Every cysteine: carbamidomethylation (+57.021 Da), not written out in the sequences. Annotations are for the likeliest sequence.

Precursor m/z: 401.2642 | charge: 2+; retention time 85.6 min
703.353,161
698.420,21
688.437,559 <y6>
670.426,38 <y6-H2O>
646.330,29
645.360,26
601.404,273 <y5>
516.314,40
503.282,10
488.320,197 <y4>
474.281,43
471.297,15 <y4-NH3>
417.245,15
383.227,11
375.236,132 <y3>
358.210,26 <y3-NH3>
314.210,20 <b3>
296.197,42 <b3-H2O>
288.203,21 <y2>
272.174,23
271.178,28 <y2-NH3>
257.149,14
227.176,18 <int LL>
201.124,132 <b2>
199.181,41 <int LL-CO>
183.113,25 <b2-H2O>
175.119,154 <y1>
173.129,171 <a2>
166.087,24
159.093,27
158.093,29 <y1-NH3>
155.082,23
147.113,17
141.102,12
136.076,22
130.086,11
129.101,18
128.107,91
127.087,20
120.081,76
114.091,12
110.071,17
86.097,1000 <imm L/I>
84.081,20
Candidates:
- ISLLSLR, 99%
Modified residues: none | Calculated mass: 800.5120 Da | Matched intensity: 79% | Source protein: CRAL-TRIO domain-containing protein (A0A8R2AIR7) | Precursor neutral mass: 800.514 Da | Residues whose order the peaks leave open: none

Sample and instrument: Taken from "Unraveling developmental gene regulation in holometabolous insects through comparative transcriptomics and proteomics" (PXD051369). Taxonomy: Bombyx mori. Peptides were generated by digestion with trypsin. The fragmentation method was HCD, and the measurements were made on Orbitrap Exploris 480.